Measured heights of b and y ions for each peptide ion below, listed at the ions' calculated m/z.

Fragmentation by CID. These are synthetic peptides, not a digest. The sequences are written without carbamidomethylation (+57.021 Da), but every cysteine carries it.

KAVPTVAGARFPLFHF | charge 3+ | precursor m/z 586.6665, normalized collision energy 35
[282.152, 92] "y4²⁺", [299.208, 71] "b3", [303.145, 112] "y2", [450.214, 41] "y3",
[476.290, 20] "b10²⁺", [546.293, 10] "y9²⁺", [549.825, 20] "b11²⁺", [631.346, 10] "y11²⁺",
[654.893, 92] "b13²⁺", [660.350, 31] "y5", [681.870, 41] "y12²⁺", [728.427, 785] "b14²⁺",
[730.396, 999] "y13²⁺", [779.930, 510] "y14²⁺", [796.957, 92] "b15²⁺", [807.419, 51] "y6",
[815.449, 418] "y15²⁺", [1091.578, 20] "y9", [1162.616, 20] "y10"

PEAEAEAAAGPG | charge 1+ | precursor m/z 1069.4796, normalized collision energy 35
[427.182, 90] "b4", [498.219, 80] "b5", [572.267, 10] "y7", [627.262, 100] "b6",
[643.305, 20] "y8", [698.299, 160] "b7", [769.336, 380] "b8", [840.373, 719] "b9",
[843.384, 10] "y10", [897.395, 999] "b10", [994.448, 70] "b11"

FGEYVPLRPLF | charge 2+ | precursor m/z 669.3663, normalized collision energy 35
[334.140, 40] "b3", [376.223, 40] "y3", [497.203, 70] "b4", [532.324, 40] "y4",
[586.827, 70] "b10²⁺", [595.832, 20] "y10²⁺", [596.271, 430] "b5", [645.408, 10] "y5",
[742.461, 999] "y6", [806.408, 30] "b7", [841.529, 100] "y7", [962.509, 100] "b8",
[1004.593, 40] "y8"

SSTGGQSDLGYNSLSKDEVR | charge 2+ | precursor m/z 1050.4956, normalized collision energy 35
[390.162, 20] "b5", [403.230, 230] "y3", [518.257, 290] "y4", [605.253, 50] "b7",
[634.318, 10] "y11²⁺", [646.352, 170] "y5", [690.859, 60] "y12²⁺", [720.279, 210] "b8",
[733.384, 559] "y6", [748.373, 20] "y13²⁺", [791.889, 70] "y14²⁺", [833.364, 70] "b9",
[846.468, 190] "y7", [849.384, 20] "b17²⁺", [855.918, 60] "y15²⁺", [884.429, 120] "y16²⁺",
[890.385, 50] "b10", [912.940, 270] "y17²⁺", [913.906, 60] "b18²⁺", [933.500, 410] "y8",
[963.440, 160] "b19²⁺", [1006.980, 100] "y19²⁺", [1167.491, 40] "b12", [1210.606, 220] "y10",
[1267.628, 849] "y11", [1367.607, 30] "b14", [1380.712, 999] "y12", [1454.639, 20] "b15",
[1495.739, 180] "y13", [1582.734, 190] "b16", [1697.761, 150] "b17", [1710.829, 10] "y15",
[1767.851, 30] "y16", [1824.872, 30] "y17", [1826.804, 150] "b18", [1925.920, 90] "y18"